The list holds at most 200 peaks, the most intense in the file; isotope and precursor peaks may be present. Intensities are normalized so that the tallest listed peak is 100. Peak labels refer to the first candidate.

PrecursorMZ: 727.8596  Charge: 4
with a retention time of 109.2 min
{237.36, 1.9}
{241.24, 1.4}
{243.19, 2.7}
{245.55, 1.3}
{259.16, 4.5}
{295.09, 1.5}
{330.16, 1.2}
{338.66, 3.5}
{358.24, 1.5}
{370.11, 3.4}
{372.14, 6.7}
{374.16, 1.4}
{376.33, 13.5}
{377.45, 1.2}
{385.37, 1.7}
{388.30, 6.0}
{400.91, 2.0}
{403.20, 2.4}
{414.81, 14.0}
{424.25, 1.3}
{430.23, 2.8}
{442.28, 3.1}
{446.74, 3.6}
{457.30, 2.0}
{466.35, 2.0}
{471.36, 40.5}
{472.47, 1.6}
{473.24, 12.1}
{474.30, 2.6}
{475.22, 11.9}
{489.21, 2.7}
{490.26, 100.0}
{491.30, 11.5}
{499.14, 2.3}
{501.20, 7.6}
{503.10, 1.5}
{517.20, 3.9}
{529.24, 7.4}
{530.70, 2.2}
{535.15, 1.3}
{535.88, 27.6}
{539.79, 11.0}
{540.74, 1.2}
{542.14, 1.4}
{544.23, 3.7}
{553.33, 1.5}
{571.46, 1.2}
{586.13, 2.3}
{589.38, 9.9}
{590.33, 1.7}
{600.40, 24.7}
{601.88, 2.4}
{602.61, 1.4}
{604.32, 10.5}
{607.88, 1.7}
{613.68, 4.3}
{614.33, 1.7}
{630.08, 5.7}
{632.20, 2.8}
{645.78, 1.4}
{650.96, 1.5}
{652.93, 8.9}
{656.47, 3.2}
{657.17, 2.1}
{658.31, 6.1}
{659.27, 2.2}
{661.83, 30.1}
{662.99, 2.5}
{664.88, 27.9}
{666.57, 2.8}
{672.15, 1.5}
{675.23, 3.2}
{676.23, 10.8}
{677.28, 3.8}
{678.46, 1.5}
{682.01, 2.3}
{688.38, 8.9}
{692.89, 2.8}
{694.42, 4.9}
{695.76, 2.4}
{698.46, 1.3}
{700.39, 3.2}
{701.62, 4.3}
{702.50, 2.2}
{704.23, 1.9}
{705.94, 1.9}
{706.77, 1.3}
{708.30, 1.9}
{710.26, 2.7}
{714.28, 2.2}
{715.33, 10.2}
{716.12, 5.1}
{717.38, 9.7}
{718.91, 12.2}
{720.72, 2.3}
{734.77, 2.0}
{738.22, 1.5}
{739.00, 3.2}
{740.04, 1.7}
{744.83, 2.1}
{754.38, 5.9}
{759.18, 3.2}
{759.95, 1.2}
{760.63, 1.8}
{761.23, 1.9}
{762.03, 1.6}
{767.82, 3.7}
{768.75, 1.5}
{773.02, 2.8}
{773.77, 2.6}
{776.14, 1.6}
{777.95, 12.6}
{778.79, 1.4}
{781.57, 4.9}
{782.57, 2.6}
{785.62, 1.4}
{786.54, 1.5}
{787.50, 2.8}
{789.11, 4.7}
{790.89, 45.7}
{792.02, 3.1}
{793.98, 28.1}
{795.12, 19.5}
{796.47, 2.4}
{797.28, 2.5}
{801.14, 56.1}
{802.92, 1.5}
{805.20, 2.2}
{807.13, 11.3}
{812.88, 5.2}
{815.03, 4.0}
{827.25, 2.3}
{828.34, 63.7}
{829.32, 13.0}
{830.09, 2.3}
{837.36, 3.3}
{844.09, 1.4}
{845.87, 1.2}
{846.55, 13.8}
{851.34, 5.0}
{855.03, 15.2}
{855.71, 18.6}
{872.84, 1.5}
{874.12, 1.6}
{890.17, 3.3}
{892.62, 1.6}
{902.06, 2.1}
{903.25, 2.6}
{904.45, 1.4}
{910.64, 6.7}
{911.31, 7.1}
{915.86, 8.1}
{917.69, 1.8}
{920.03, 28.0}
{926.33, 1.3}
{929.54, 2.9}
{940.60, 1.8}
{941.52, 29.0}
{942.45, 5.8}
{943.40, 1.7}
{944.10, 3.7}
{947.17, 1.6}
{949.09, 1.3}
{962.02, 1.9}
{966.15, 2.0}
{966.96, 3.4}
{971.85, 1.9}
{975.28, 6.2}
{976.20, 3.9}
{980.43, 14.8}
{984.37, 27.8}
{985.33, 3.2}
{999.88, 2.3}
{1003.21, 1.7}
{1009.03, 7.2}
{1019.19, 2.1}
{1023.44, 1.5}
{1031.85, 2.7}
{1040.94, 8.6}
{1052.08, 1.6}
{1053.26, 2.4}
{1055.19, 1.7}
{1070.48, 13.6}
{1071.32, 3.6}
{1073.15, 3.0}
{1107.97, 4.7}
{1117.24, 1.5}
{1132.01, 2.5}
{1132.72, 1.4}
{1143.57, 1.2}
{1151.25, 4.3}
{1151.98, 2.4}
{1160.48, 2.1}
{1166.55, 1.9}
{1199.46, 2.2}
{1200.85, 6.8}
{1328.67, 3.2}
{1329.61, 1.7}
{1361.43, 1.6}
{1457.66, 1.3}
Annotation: [(376.33, "y1"), (377.45, "y1 13C"), (414.81, "b6²⁺"), (430.23, "b2"), (471.36, "b7²⁺"), (473.24, "y2-NH3"), (474.30, "y2-NH3 13C"), (475.22, "y7²⁺"), (490.26, "y2"), (491.30, "y2 13C"), (529.24, "b3"), (535.88, "b8²⁺"), (539.79, "y8²⁺"), (589.38, "y3"), (590.33, "y3 13C"), (600.40, "b9²⁺"), (604.32, "y9²⁺"), (661.83, "y10²⁺"), (664.88, "b10²⁺"), (676.23, "y4"), (677.28, "y4 13C"), (715.33, "b5"), (717.38, "y11-H2O²⁺"), (790.89, "y12²⁺"), (793.98, "b12²⁺"), (828.34, "b6"), (829.32, "b6 13C"), (846.55, "y13-H2O²⁺"), (855.71, "y13²⁺"), (915.86, "b14²⁺"), (920.03, "y14²⁺"), (941.52, "b7"), (942.45, "b7 13C"), (980.43, "b15²⁺"), (984.37, "y15²⁺"), (1040.94, "y16²⁺"), (1070.48, "b8"), (1071.32, "b8 13C"), (1328.67, "b10"), (1329.61, "b10 13C")]
Leading candidate: (tmt)-SIVEGIIEEEEEDEEGSESVNK(tmt) - 0.99
Formula: C116[13C]8H200N26[15N]2O51; Theoretical neutral mass: 2907.4126 Da; Matched intensity: 57%; Source protein: Protein phosphatase methylesterase 1 (Ppme1, Q8BVQ5); Protein positions: 249-270; Taxon: Mus musculus; Order not shown by the fragments: S1-I2, E4-G5, G16-E18

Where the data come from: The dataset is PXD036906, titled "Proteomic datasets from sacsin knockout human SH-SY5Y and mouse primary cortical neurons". Species: Mus musculus. Proteins were subjected to digestion with trypsin. Fragmentation used: CID. Low-resolution MS/MS; allow 0.5 m/z on fragment masses.